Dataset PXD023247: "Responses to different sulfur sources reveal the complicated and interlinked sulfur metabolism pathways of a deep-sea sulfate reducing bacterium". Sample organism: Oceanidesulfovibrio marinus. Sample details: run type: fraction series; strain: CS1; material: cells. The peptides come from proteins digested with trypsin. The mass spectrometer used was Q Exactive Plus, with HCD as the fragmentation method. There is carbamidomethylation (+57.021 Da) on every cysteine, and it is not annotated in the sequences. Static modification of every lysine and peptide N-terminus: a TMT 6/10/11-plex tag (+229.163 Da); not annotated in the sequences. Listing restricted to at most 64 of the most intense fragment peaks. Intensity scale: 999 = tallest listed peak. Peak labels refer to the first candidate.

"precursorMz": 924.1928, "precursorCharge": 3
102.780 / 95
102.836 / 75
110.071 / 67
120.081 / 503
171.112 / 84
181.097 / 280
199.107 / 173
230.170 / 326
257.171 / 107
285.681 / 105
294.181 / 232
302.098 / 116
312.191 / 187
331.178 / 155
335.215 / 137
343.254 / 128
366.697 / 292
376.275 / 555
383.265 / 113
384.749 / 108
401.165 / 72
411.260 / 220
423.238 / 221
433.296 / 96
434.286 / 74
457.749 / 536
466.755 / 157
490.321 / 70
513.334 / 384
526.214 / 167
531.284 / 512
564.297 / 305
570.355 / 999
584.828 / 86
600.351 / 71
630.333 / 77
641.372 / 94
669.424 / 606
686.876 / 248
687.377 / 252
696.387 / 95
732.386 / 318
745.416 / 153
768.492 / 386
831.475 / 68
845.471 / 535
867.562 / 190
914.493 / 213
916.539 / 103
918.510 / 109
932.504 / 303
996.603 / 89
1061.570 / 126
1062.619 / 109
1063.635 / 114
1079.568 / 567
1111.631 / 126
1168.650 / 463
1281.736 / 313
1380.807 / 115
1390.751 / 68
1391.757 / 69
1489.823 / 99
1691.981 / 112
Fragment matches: 376.275 is y1 +K; 513.334 is y2 +H; 257.171 is y2^2; 570.355 is y3 +G; 285.681 is y3^2; 669.424 is y4 +V; 335.215 is y4^2; 768.492 is y5 +V; 384.749 is y5^2; 867.562 is y6 +V; 434.286 is y6^2; 996.603 is y7 +E; 1111.631 is y8 +D; 1168.650 is y9 +G; 584.828 is y9^2; 1281.736 is y10 +I; 641.372 is y10^2; 1380.807 is y11 +V; 1691.981 is y14 +PTL; 564.297 is b3 +GYN; 732.386 is b5 +PA; 845.471 is b6 +I; 932.504 is b7 +S; 1079.568 is b8 +F; 1390.751 is b11 +PTL; 1489.823 is b12 +V; 914.493 is b7-H2O; 1061.570 is b8-H2O; 918.510 is precursor-NH3^3; 171.112 is int. IG; 181.097 is int. PT-H2O; 199.107 is int. PT; 294.181 is int. PTL-H2O; 302.098 is int. GDE; 312.191 is int. PTL; 383.265 is int. LVIG; 401.165 is int. GDEV; 411.260 is int. PTLV; 110.071 is imm(H); 120.081 is imm(F); 230.170 is whole tag; 1391.757 is b11 13C
Match: GYNPAISFPTLVIGDEVVVGHK [confident, 99%]
Modified residues: only the fixed ones
Monoisotopic mass: 2769.5471 Da
Precursor mass error: +3.4 ppm
Explained intensity: 73%
Bond coverage: 16 of 21
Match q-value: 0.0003
Source protein: Glutaredoxin family protein (DQK91_19290, A0A6P1ZAU1)
Protein positions: 51-72
Neutral mass: 2769.557 Da
Residues whose order the peaks leave open: G1-N3, P4-A5, P9-L11